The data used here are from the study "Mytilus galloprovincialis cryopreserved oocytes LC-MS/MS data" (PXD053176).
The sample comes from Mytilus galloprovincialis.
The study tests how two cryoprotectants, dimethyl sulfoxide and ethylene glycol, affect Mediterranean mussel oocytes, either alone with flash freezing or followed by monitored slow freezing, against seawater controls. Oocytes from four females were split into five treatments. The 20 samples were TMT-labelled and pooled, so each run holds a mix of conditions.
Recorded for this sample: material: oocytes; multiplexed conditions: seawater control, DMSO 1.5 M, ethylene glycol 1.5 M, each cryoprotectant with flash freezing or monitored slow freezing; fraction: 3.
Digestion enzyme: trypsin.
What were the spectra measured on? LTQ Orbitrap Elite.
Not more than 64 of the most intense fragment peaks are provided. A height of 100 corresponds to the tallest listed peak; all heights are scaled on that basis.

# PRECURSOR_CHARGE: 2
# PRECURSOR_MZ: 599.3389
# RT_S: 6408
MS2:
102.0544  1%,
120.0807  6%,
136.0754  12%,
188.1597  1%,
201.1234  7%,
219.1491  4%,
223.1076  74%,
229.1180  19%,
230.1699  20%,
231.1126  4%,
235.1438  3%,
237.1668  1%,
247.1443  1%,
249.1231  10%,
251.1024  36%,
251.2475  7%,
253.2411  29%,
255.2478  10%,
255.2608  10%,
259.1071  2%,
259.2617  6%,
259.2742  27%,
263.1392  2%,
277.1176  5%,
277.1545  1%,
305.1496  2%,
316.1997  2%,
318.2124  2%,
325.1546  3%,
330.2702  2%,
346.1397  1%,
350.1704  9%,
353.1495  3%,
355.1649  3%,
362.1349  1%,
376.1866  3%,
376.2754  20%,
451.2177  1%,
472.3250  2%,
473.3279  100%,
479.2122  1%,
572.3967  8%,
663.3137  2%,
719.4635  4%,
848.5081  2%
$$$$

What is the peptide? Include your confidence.
SYVEFVPK[+229.1629] [confident]

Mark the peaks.
E immonium (102.0544), F immonium (120.0807), Y immonium (136.0754), internal VE-CO (201.1234), internal FV-CO (219.1491), a2 (223.1076), internal VE (229.1180), cleaved tag (230.1699), internal YV-CO (235.1438), internal FV (247.1443), internal EF-CO (249.1231), b2 (251.1024), internal EF-H2O (259.1071), internal YV (263.1392), internal EF (277.1176), b3 (350.1704), internal VEF (376.1866), y1 (376.2754), a4 (451.2177), y2 (473.3279), b4 (479.2122), y3 (572.3967), y4 (719.4635), y5 (848.5081)